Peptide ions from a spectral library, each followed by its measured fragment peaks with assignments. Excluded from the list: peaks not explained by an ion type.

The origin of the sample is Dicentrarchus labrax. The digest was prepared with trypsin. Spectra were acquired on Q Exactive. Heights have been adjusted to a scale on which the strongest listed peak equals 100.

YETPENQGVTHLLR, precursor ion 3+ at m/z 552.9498
136.076 = 100 [Y immonium]
171.113 = 4 [internal-TP-CO]
175.119 = 22 [y1]
199.108 = 15 [internal-TP]
227.102 = 21 [internal-PE]
243.109 = 6 [internal-NQ]
265.118 = 56 [a2]
288.203 = 7 [y2]
293.113 = 43 [b2]
320.201 = 5 [y5++]
341.146 = 9 [internal-PEN]
394.159 = 7 [b3]
401.286 = 9 [y3]
519.297 = 7 [y9++]
526.225 = 4 [internal-PENQG]
538.346 = 12 [y4]
632.344 = 22 [y11++]
639.394 = 28 [y5]
738.460 = 7 [y6]
795.484 = 33 [y7]
923.543 = 5 [y8]
1037.588 = 20 [y9]
1166.625 = 8 [y10]
Certainty: 99%

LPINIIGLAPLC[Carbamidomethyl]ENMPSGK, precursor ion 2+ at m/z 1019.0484
147.113 = 6 [y1]
183.149 = 30 [a2]
199.180 = 13 [internal-II-CO]
200.139 = 10 [internal-IN-CO]
204.134 = 11 [y2]
211.144 = 36 [b2]
227.175 = 11 [internal-II]
228.134 = 16 [internal-IN]
306.219 = 6 [b3-H2O]
324.228 = 12 [b3]
325.187 = 66 [internal-PIN]
341.218 = 13 [internal-INI]
370.208 = 8 [y4-H2O]
371.174 = 12 [internal-PLC[Carbamidomethyl]]
388.219 = 56 [y4]
404.123 = 6 [internal-C[Carbamidomethyl]EN]
410.276 = 33 [a4]
421.244 = 17 [b4-NH3]
438.271 = 100 [b4]
519.258 = 10 [y5]
523.360 = 38 [a5]
534.330 = 8 [b5-NH3]
551.355 = 51 [b5]
608.376 = 8 [internal-PINIIG]
614.256 = 12 [internal-PLC[Carbamidomethyl]EN]
633.302 = 13 [y6]
636.440 = 8 [a6]
664.438 = 9 [b6]
704.435 = 9 [b7-NH3]
721.461 = 11 [b7]
745.300 = 17 [internal-PLC[Carbamidomethyl]ENM]
762.345 = 15 [y7]
922.377 = 13 [y8]
1132.513 = 98 [y10]
1203.548 = 49 [y11]
1316.633 = 14 [y12]
1373.654 = 55 [y13]
1486.740 = 43 [y14]
1713.856 = 8 [y16]
Certainty: 99%